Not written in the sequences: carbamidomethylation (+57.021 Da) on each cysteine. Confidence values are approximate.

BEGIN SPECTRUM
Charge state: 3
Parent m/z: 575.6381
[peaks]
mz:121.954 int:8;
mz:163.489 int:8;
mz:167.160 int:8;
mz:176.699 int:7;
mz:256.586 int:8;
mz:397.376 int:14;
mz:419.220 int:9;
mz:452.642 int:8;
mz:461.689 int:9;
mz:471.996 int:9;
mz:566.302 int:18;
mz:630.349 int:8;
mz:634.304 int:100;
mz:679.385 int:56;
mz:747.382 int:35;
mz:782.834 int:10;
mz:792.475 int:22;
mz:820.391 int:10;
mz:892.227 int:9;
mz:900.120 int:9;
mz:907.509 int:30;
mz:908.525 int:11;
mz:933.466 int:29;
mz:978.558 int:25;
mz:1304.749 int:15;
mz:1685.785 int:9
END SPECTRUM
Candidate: LHVDTLLDALNN(deam)MVR
Certainty: 15%
Other contenders: LHVDTLLDALN(deam)NMVR (10%); anything else (75%)
Identified fragments, taking the likeliest candidate: 634.30: y5 | 747.38: y6 | 933.47: y8 | 566.30: b5 | 679.39: b6 | 792.48: b7 | 907.51: b8

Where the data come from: The sample material stems from Diplonema papillatum. Experimental condition: strain: ATCC 50162; material: cells; medium: ocean salt medium with 1% horse serum and 0.04% yeast extract; time: late exponential phase. Digestion protease: trypsin. Spectrometer: LTQ Orbitrap Elite. These are deconvoluted peaks, so an ion of higher charge, the precursor included, can appear at its 1+ m/z.